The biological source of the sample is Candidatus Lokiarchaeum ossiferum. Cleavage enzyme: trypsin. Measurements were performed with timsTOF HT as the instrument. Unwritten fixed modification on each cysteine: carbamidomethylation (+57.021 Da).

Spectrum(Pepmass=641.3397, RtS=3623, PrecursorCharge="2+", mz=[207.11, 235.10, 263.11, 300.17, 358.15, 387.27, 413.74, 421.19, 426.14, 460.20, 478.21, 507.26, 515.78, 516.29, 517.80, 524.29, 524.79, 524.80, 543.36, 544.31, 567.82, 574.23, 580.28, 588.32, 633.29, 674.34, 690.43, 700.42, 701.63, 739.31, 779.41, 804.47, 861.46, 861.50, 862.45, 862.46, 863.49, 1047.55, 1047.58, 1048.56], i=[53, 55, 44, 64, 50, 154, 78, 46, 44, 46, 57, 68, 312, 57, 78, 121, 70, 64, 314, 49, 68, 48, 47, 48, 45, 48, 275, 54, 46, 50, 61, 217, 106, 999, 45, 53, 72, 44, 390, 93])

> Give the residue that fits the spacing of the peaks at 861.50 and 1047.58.
Spacing 186.08 -> tryptophan (W), residue mass 186.08.

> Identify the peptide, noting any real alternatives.
SFWGNFGVLVR (99%)

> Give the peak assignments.
387.27 -> y(3) | 543.36 -> y(5) | 690.43 -> y(6) | 804.47 -> y(7) | 861.50 -> y(8) | 1047.58 -> y(9) | 524.29 -> y(9)++ | 235.10 -> b(2) | 421.19 -> b(3) | 478.21 -> b(4) | 739.31 -> b(6) | 515.78 -> y(9)-NH3++ | 460.20 -> b(4)-H2O | 207.11 -> a(2) | 358.15 -> int. WGN